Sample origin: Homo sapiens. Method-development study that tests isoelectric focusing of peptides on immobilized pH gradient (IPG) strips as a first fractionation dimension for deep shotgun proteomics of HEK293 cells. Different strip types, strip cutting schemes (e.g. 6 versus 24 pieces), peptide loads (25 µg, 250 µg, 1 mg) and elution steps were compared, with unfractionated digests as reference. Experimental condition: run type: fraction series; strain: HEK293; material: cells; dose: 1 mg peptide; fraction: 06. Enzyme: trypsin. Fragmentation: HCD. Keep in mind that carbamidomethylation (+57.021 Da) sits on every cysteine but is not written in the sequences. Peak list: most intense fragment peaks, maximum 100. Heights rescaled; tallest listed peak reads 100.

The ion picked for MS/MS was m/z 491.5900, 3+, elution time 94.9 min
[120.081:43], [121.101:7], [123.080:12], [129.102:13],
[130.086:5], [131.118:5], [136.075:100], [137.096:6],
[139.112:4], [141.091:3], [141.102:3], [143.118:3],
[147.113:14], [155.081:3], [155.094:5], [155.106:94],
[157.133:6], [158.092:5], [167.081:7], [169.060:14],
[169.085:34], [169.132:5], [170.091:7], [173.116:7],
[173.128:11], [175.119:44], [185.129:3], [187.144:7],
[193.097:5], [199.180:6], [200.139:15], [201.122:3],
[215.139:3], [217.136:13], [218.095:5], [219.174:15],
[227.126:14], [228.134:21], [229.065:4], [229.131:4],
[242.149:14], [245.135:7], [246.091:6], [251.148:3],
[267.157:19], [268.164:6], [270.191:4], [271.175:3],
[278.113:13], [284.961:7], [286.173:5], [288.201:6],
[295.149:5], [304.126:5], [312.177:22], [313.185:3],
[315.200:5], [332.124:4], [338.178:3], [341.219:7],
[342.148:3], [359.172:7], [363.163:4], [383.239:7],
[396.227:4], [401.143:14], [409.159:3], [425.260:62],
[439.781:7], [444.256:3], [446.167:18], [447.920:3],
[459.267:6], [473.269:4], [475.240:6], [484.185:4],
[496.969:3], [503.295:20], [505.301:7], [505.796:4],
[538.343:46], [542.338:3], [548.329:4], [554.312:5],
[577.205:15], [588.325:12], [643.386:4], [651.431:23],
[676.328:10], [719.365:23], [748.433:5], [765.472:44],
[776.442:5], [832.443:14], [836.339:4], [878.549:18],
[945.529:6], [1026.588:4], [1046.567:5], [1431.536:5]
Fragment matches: 175.119 y1 | 312.177 y2 | 425.260 y3 | 538.343 y4 | 651.431 y5 | 765.472 y6 | 383.239 y6 2+ | 878.549 y7 | 439.781 y7 2+ | 505.301 y8 2+ | 158.092 y1-NH3 | 295.149 y2-NH3 | 169.060 b2-H2O | 332.124 b3-H2O | 446.167 b4-H2O | 577.205 b5-H2O | 341.219 internal-LNL | 359.172 internal-NML | 136.075 imm. Y
Top candidate: Q(deam)GYNMLNLLIHR
Confidence: likely, 75%
Competing matches: QGYN(deam)MLNLLIHR, long shot, 15%
Source protein: Pre-mRNA-processing-splicing factor 8 (PRPF8, Q6P2Q9); Location: 499-510; Protein's organism: Homo sapiens